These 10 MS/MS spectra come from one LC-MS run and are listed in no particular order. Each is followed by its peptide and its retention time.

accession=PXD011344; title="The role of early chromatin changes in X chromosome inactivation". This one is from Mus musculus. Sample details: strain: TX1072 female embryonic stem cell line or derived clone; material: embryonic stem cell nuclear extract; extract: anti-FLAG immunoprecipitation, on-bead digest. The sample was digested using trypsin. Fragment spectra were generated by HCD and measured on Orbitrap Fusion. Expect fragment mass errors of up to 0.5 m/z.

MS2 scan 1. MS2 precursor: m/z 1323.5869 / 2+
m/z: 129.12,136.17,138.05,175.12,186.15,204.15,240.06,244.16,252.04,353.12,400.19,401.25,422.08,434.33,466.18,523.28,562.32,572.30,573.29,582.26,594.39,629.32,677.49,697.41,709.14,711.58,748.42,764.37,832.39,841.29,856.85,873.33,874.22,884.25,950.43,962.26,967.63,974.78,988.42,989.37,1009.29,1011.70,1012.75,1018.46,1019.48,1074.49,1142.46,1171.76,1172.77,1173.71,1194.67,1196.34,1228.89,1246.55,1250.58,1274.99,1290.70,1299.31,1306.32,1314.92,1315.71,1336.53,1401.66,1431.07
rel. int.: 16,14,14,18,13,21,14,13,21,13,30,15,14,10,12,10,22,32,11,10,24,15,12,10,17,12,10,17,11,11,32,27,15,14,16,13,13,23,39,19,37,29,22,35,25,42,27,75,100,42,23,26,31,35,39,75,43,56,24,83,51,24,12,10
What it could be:
- GRADGDWDDQEVLDYFSDKESAK, probability 99%
Ions assigned: 434.33: y(4), 562.32: y(5), 677.49: y(6), 764.37: y(7), 1074.49: y(9), 1401.66: y(12), 400.19: b(4), 572.30: b(6), 873.33: b(8), 988.42: b(9), 1171.76: b(20)++, 1250.58: b(22)++, 129.12: y(1)-H2O, 186.15: a(2), 1314.92: parent-H2O++, 136.17: imm Y, 573.29: b(6) isotope, 874.22: b(8) isotope, 989.37: b(9) isotope
Recorded at 61.9 min

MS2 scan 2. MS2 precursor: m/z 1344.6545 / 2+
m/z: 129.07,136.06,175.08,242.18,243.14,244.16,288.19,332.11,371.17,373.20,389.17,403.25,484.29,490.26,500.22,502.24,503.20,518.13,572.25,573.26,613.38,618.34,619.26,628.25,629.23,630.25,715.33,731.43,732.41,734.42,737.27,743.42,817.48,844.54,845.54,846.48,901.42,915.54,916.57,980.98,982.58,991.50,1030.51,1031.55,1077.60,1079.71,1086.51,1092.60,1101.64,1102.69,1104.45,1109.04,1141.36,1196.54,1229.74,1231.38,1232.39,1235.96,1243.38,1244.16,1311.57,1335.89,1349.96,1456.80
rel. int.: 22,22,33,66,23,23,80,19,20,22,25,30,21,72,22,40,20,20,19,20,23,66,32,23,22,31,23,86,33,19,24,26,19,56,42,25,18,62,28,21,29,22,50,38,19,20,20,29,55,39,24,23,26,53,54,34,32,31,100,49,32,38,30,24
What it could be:
- LQMEAGLCEEQLNQADALLQSDIR, probability 99%
Ions assigned: 175.08: y(1), 288.19: y(2), 403.25: y(3), 490.26: y(4), 618.34: y(5), 731.43: y(6), 844.54: y(7), 915.54: y(8), 1030.51: y(9), 1101.64: y(10), 1229.74: y(11), 1456.80: y(13), 242.18: b(2), 373.20: b(3), 502.24: b(4), 573.26: b(5), 630.25: b(6), 743.42: b(7), 1104.45: b(10), 484.29: b(4)-H2O, 613.38: b(6)-NH3, 1086.51: b(10)-H2O, 715.33: a(7), 1335.89: parent-H2O++, 619.26: y(5) isotope, 732.41: y(6) isotope, 916.57: y(8) isotope, 1031.55: y(9) isotope, 1102.69: y(10) isotope
Recorded at 97.2 min

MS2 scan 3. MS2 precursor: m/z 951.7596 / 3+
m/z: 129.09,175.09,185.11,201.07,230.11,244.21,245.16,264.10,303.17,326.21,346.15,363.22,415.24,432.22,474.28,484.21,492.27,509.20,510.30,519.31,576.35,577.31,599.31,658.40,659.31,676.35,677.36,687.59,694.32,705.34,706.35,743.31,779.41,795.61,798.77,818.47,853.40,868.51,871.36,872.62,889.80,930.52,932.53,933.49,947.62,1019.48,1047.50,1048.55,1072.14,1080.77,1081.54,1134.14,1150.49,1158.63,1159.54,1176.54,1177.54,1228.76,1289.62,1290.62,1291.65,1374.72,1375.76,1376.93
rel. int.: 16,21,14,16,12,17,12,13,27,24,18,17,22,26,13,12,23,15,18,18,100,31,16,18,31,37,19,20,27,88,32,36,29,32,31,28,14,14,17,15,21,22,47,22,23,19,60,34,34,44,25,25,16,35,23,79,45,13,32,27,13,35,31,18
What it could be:
- QYAETTPLDGTDGSQLEDNLEGSEQR, probability 99%
Ions assigned: 175.09: y(1), 303.17: y(2), 432.22: y(3), 519.31: y(4), 576.35: y(5), 705.34: y(6), 818.47: y(7), 932.53: y(8), 1047.50: y(9), 1176.54: y(10), 1289.62: y(11), 889.80: y(16)++, 1080.77: y(20)++, 363.22: b(3), 492.27: b(4), 694.32: b(6), 1019.48: b(9), 510.30: b(9)++, 415.24: y(3)-NH3, 346.15: b(3)-NH3, 474.28: b(4)-H2O, 676.35: b(6)-H2O, 264.10: a(2), 577.31: y(5) isotope, 677.36: b(6)-H2O isotope, 706.35: y(6) isotope, 933.49: y(8) isotope, 1048.55: y(9) isotope, 1290.62: y(11) isotope
Recorded at 61.0 min

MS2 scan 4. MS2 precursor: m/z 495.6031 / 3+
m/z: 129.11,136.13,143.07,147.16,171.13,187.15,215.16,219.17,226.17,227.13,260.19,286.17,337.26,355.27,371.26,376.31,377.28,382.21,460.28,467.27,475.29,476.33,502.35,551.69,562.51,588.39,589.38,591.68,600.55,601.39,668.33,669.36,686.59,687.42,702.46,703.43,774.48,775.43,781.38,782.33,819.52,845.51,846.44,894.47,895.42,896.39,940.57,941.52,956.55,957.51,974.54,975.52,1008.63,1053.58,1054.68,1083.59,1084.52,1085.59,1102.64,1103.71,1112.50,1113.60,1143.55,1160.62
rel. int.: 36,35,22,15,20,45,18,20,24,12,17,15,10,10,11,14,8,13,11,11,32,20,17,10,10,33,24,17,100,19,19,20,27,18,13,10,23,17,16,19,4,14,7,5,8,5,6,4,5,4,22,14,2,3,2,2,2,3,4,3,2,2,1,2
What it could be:
- LGDPKESAGQLELK, probability 99%
Ions assigned: 147.16: y(1), 260.19: y(2), 502.35: y(4), 687.42: y(6), 845.51: y(8), 974.54: y(9), 1102.64: y(10), 551.69: y(10)++, 600.55: y(11)++, 686.59: y(13)++, 171.13: b(2), 286.17: b(3), 129.11: y(1)-H2O, 956.55: y(9)-H2O, 1084.52: y(10)-H2O, 1085.59: y(10)-NH3, 781.38: b(8)-NH3, 143.07: a(2), 355.27: b(7)-H2O++ or a(4), 846.44: y(8) isotope, 975.52: y(9) isotope, 1103.71: y(10) isotope
Recorded at 26.1 min

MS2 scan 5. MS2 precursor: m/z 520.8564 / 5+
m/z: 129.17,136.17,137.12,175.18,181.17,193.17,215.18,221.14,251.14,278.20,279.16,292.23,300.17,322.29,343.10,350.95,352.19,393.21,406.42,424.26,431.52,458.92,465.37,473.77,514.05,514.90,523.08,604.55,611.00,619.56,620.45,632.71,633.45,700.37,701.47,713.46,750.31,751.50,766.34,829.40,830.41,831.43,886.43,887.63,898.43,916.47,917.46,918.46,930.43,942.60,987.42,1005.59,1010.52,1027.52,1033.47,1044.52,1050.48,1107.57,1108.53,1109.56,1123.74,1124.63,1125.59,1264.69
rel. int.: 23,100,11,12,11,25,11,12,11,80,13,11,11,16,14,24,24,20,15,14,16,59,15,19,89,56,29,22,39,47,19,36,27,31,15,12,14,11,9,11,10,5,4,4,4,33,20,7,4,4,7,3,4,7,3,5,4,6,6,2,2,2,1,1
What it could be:
- LTHLSSGKEIGNVGYQSEGHLDCR, probability 99%
Ions assigned: 175.18: y(1), 278.20: y(2), 393.21: y(3), 322.29: y(5)++, 700.37: y(6), 350.95: y(6)++, 829.40: y(7), 916.47: y(8), 458.92: y(8)++, 1044.52: y(9), 523.08: y(9)++, 604.55: y(10)++, 1264.69: y(11), 632.71: y(11)++, 215.18: b(2), 465.37: b(4), 1123.74: b(11), 619.56: b(12)++, 886.43: b(17)++, 898.43: y(8)-H2O, 1027.52: y(9)-NH3, 136.17: imm Y, 701.47: y(6) isotope, 917.46: y(8) isotope
Recorded at 18.3 min

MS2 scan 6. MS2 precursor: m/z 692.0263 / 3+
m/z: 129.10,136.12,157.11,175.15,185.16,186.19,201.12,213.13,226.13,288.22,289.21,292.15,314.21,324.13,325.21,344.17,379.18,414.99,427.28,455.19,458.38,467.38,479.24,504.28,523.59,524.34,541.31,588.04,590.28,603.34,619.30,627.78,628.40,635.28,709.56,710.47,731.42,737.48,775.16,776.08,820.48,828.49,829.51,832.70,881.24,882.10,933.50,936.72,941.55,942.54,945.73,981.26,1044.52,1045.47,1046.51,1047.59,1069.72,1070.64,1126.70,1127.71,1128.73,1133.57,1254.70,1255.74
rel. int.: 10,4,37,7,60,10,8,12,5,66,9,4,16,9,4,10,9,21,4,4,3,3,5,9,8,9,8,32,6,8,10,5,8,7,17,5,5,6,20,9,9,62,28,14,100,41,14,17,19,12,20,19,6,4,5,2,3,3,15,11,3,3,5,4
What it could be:
- LAEPDMYQGKLPQVTDIR, probability 99%
Ions assigned: 175.15: y(1), 288.22: y(2), 504.28: y(4), 603.34: y(5), 731.42: y(6), 828.49: y(7), 414.99: y(7)++, 941.55: y(8), 1069.72: y(9), 1126.70: y(10), 1254.70: y(11), 627.78: y(11)++, 709.56: y(12)++, 775.16: y(13)++, 832.70: y(14)++, 881.24: y(15)++, 588.04: y(15)+++, 945.73: y(16)++, 981.26: y(17)++, 185.16: b(2), 314.21: b(3), 820.48: b(7), 1133.57: b(10), 936.72: y(16)-H2O++, 157.11: y(1)-H2O or a(2), 136.12: imm Y, 829.51: y(7) isotope, 942.54: y(8) isotope, 1070.64: y(9) isotope, 1127.71: y(10) isotope, 1255.74: y(11) isotope
Recorded at 57.0 min

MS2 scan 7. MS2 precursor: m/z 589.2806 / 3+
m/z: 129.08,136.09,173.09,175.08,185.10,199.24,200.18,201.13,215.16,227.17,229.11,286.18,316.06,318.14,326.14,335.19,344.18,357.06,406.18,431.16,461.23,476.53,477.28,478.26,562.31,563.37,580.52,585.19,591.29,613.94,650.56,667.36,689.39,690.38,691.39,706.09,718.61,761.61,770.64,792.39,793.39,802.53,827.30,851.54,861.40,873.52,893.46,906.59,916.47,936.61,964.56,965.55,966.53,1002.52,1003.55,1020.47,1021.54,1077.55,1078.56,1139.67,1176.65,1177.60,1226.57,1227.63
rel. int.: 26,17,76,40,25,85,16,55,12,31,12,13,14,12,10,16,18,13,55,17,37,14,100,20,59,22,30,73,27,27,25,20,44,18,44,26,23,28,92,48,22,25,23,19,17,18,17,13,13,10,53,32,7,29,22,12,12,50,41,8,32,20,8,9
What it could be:
- SLDDIAMDLTETGTQR, probability 99%
Ions assigned: 175.08: y(1), 461.23: y(4), 562.31: y(5), 691.39: y(6), 792.39: y(7), 1020.47: y(9), 201.13: b(2), 316.06: b(3), 431.16: b(4), 861.40: b(8), 286.18: y(2)-NH3, 1002.52: y(9)-H2O, 173.09: a(2), 563.37: y(5) isotope, 793.39: y(7) isotope, 1003.55: y(9)-H2O isotope
Recorded at 76.4 min

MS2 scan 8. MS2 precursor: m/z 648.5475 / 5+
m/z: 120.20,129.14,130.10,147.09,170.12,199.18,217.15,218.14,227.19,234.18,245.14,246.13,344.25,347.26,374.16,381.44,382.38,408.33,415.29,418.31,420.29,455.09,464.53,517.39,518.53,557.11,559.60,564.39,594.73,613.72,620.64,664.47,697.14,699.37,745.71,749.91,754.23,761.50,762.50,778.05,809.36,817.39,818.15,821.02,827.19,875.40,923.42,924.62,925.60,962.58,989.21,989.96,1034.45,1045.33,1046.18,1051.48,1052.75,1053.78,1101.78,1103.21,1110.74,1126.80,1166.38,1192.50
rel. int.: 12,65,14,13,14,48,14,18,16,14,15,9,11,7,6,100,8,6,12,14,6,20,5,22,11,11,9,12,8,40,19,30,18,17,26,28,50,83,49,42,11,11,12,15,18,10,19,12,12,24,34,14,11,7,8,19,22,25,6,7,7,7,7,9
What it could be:
- ILKGQLHHNTGEETRLEMDKFPFVALSK, probability 99%
Ions assigned: 147.09: y(1), 234.18: y(2), 347.26: y(3), 418.31: y(4), 517.39: y(5), 664.47: y(6), 761.50: y(7), 381.44: y(7)++, 455.09: y(8)++, 817.39: y(21)+++, 962.58: y(25)+++, 227.19: b(2), 464.53: b(8)++, 1166.38: b(20)++, 778.05: b(20)+++, 129.14: y(1)-H2O, 217.15: y(2)-NH3, 199.18: a(2), 120.20: imm F, 762.50: y(7) isotope
Recorded at 44.6 min

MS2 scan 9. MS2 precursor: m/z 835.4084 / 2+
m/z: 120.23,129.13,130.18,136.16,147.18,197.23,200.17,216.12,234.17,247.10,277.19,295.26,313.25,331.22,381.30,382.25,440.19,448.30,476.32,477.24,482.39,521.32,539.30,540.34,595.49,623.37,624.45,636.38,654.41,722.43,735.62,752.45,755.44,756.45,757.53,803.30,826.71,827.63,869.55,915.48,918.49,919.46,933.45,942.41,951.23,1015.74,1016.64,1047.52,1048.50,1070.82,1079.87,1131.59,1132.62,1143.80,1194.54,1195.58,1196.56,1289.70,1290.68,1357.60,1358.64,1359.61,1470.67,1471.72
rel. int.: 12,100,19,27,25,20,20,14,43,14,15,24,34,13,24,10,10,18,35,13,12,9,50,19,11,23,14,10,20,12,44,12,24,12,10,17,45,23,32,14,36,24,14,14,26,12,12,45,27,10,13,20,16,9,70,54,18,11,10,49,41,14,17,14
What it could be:
- KALYFEYTDGTFSK, probability 99%
Ions assigned: 147.18: y(1), 234.17: y(2), 381.30: y(3), 482.39: y(4), 539.30: y(5), 654.41: y(6), 755.44: y(7), 918.49: y(8), 1047.52: y(9), 1194.54: y(10), 1357.60: y(11), 1470.67: y(12), 200.17: b(2), 313.25: b(3), 476.32: b(4), 623.37: b(5), 752.45: b(6), 915.48: b(7), 1016.64: b(8), 1131.59: b(9), 1289.70: b(11), 129.13: y(1)-H2O, 216.12: y(2)-H2O, 521.32: y(5)-H2O, 295.26: b(3)-H2O, 448.30: a(4), 636.38: y(6)-H2O or b(11)-H2O++, 826.71: parent-H2O++, 120.23: imm F, 136.16: imm Y, 477.24: b(4) isotope, 540.34: y(5) isotope, 756.45: y(7) isotope, 919.46: y(8) isotope, 1048.50: y(9) isotope, 1132.62: b(9) isotope, 1195.58: y(10) isotope, 1290.68: b(11) isotope, 1358.64: y(11) isotope, 1471.72: y(12) isotope
Recorded at 45.1 min

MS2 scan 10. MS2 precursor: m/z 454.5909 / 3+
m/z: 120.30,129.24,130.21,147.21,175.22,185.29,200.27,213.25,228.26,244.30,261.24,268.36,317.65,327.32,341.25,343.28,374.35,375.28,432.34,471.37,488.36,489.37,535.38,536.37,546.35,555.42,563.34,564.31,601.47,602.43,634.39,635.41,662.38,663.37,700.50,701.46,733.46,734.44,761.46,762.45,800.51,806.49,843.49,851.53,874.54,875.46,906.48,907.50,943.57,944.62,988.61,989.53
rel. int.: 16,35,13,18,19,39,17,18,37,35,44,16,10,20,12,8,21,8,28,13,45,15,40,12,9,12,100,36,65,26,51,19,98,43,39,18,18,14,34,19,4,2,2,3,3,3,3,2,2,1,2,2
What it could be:
- SRTSMVVLNINK, probability 99%
Ions assigned: 147.21: y(1), 261.24: y(2), 374.35: y(3), 488.36: y(4), 601.47: y(5), 700.50: y(6), 244.30: b(2), 432.34: b(4), 563.34: b(5), 662.38: b(6), 761.46: b(7), 874.54: b(8), 988.61: b(9), 129.24: y(1)-H2O, 471.37: y(4)-NH3, 327.32: b(3)-H2O, 546.35: b(5)-NH3, 535.38: a(5), 489.37: y(4) isotope, 564.31: b(5) isotope, 602.43: y(5) isotope, 663.37: b(6) isotope, 701.46: y(6) isotope, 762.45: b(7) isotope
Recorded at 26.4 min